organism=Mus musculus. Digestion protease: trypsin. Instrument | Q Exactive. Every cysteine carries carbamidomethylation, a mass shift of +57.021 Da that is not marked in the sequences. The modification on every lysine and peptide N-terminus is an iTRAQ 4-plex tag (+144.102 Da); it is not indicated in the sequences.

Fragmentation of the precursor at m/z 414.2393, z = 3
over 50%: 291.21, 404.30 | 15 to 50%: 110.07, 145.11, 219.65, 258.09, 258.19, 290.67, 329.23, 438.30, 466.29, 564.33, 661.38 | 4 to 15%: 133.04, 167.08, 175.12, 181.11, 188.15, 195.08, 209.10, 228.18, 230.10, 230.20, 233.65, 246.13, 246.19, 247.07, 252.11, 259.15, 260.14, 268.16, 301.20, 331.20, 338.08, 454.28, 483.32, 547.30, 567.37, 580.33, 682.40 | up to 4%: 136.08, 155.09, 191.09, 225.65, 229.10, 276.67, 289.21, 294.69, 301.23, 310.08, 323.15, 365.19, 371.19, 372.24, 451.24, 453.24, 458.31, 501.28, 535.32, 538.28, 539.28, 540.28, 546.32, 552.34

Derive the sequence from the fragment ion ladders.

Precursor neutral mass is 1239.696 Da (m/z 414.2393, charge state 3+).

Beginning at water plus a proton (19.018), read the y ions from the C-terminus:
y1 291.21: +272.19 = K(+144.10)
y2 404.30: +113.09 = L/I
y3 564.33: +160.03 = C(+57.02)
y4 661.38: +97.05 = P
Gap from the last y ion to MH+: 579.32 = a gap of unknown composition

Stepping through the b ions from the N-terminus, beginning from a proton (1.007):
b1 258.19: +257.18 = L/I with the terminal +144.10
b2 329.23: +71.04 = A
b3 466.29: +137.06 = H
b4 580.33: +114.04 = N

The peptide LAHNPCIK is the match, with a theoretical mass of 1239.700 Da. Note that the steps do not separate L from I.

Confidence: high
Identified fragments:
H immonium 110.07
C(cam) immonium 133.04
whole tag 145.11
int AH-CO 181.11
int AH 209.10
int PC-CO 230.10
a1 230.20
b3 2+ 233.65
int HN 252.11
int PC 258.09
b1 258.19
b4 2+ 290.67
y1 291.21
a2 301.23
int AHN 323.15
b2 329.23
y4 2+ 331.20
y2 404.30
a3 438.30
b3 466.29
y3-H2O 546.32
y3-NH3 547.30
a4 552.34
y3 564.33
b4 580.33
y4 661.38